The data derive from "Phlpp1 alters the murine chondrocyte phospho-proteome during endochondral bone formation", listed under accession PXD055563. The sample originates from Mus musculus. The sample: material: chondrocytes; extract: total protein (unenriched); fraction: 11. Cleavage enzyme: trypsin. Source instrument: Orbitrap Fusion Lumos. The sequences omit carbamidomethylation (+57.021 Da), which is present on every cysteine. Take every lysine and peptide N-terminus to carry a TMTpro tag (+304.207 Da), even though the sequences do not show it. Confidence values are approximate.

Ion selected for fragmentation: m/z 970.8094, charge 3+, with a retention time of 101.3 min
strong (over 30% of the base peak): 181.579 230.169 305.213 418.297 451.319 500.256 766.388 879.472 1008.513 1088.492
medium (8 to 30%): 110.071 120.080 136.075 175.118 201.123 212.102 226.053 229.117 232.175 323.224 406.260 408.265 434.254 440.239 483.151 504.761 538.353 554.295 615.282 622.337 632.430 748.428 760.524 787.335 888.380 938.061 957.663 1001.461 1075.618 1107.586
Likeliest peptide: ETSSGIEVEASDLSLSLTGDDGGPNR [high]
Mods: only the fixed ones
Molecular formula: C113[13C]7H197N31[15N]2O50
Theoretical neutral mass: 2909.4063 Da
Precursor error: +0.0 ppm
Backbone bonds with an ion: 13 of 25
Source protein: DDB1- and CUL4-associated factor 8 (Dcaf8, Q8N7N5)
Measured neutral mass: 2909.406 Da
Peak assignments: 175.118 is y1, 201.123 is internal LS, 212.102 is internal PN, 229.117 is internal EV, 305.213 is intact tag, 406.260 is a1, 434.254 is b1, 500.256 is y5, 615.282 is y6, 622.337 is b3, 766.388 is b5, 787.335 is y8, 879.472 is b6, 888.380 is y9, 1001.461 is y10, 1008.513 is b7, 1088.492 is y11, 1107.586 is b8